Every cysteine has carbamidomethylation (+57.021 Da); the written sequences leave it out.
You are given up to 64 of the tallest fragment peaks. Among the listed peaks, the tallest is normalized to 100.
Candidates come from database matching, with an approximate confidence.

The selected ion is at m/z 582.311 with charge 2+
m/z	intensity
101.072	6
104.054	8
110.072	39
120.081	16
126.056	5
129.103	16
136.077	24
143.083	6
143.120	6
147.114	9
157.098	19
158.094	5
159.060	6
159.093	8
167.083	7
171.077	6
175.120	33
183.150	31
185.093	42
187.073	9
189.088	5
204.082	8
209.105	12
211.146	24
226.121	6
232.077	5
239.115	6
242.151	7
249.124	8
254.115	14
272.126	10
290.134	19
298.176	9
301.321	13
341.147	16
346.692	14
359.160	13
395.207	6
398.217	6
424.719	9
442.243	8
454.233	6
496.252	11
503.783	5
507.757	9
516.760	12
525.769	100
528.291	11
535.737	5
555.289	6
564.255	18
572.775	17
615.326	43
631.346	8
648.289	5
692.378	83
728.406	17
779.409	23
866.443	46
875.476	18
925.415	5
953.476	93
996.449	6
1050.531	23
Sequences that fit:
1. LPSSSPVTGYR (0.99)
Modifications: none; Molecular formula: C51H82N14O17; Bond coverage: 8 of 10; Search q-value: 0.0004; Protein's organism: Homo sapiens; Measured neutral mass: 1162.607 Da; Cleavage: one end was not made by the enzyme; Order not fixed by the main ion series: P6-V7, G9-Y10
Labelled peaks:
101.072	6	n/a
104.054	8	n/a
110.072	39	n/a
120.081	16	n/a
126.056	5	n/a
129.103	16	n/a
136.077	24	Y immonium
143.083	6	n/a
143.120	6	n/a
147.114	9	n/a
157.098	19	int(PS-28)
158.094	5	y1-17
159.060	6	n/a
159.093	8	n/a
167.083	7	int(PS-18)
171.077	6	n/a
175.120	33	y1
183.150	31	a2
185.093	42	int(PS)
187.073	9	n/a
189.088	5	n/a
204.082	8	n/a
209.105	12	n/a
211.146	24	b2
226.121	6	n/a
232.077	5	n/a
239.115	6	n/a
242.151	7	n/a
249.124	8	n/a
254.115	14	int(PSS-18)
272.126	10	int(PSS)
290.134	19	n/a
298.176	9	b3
301.321	13	n/a
341.147	16	n/a
346.692	14	y6(2+)
359.160	13	int(PSSS)
395.207	6	y3
398.217	6	n/a
424.719	9	y8-18(2+)
442.243	8	n/a
454.233	6	b5-18
496.252	11	y4
503.783	5	n/a
507.757	9	n/a
516.760	12	y10-18(2+)
525.769	100	y10(2+)
528.291	11	n/a
535.737	5	n/a
555.289	6	n/a
564.255	18	n/a
572.775	17	n/a
615.326	43	n/a
631.346	8	n/a
648.289	5	n/a
692.378	83	y6
728.406	17	n/a
779.409	23	y7
866.443	46	y8
875.476	18	n/a
925.415	5	n/a
953.476	93	y9
996.449	6	n/a
1050.531	23	y10

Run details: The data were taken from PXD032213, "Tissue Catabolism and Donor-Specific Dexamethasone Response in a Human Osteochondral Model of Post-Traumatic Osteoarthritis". Organism(s): Homo sapiens. Sample details: material: explant culture medium; clinical group: normal (Collins grade 0-1); treatment: mechanical injury + TNF-alpha/IL-6/sIL-6R; dose: 60% strain impact; 25 ng/mL TNF-alpha + 50 ng/mL IL-6 + 250 ng/mL sIL-6R; time: pooled medium days 3-21; medium: low-glucose phenol red-free DMEM. For digestion, trypsin was used. MS instrument: Q Exactive HF-X | fragmentation: HCD.